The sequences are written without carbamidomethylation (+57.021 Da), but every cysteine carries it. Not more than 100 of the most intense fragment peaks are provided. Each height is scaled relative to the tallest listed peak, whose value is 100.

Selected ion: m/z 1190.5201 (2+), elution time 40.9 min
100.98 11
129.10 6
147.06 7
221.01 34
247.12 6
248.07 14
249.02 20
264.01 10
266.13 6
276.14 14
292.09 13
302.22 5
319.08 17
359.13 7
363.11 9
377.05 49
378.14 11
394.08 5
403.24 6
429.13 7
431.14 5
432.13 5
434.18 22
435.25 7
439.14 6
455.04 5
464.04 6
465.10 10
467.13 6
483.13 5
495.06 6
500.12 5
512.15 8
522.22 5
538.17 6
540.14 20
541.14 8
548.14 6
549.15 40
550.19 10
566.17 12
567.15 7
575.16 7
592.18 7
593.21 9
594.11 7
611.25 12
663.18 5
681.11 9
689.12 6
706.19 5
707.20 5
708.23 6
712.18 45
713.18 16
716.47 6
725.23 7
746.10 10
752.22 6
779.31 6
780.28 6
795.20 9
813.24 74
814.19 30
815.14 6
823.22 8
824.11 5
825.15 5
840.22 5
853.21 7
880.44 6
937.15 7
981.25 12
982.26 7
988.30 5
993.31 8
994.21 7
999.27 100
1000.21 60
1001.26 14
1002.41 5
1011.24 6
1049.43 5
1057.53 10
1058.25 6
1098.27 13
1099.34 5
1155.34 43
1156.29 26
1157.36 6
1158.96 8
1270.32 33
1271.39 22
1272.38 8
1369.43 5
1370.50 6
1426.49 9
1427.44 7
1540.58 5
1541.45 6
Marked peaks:
129.10	y1-H2O
147.06	y1
221.01	b2
248.07	y2
264.01	a3
292.09	b3
363.11	b4 or y3
464.04	y4
575.16	y5-H2O
593.21	y5
708.23	b7
1057.53	b10
1541.45	y14
Candidate: YGAAM[Oxidation]VVMAFDEEGQATETDTK
Conf.: likely, 80%
Other contenders: YGAAMVVM[Oxidation]AFDEEGQATETDTK, long shot, 5%
Source protein: Methionine synthase (MTR, Q99707)
Position in protein: 491-512
Protein's organism: Homo sapiens
Neutral mass: 2379.026 Da

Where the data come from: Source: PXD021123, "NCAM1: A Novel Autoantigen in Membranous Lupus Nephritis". The sample comes from Homo sapiens. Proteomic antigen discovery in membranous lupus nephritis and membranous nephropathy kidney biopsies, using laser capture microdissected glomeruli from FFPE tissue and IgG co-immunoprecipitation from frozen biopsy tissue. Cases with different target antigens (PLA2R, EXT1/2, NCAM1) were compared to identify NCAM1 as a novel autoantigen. Sample conditions: material: frozen kidney biopsy tissue; extract: IgG co-immunoprecipitation (protein G beads). Digested with trypsin. Data were collected on Orbitrap Fusion Lumos. Fragment tolerance: 0.5 m/z.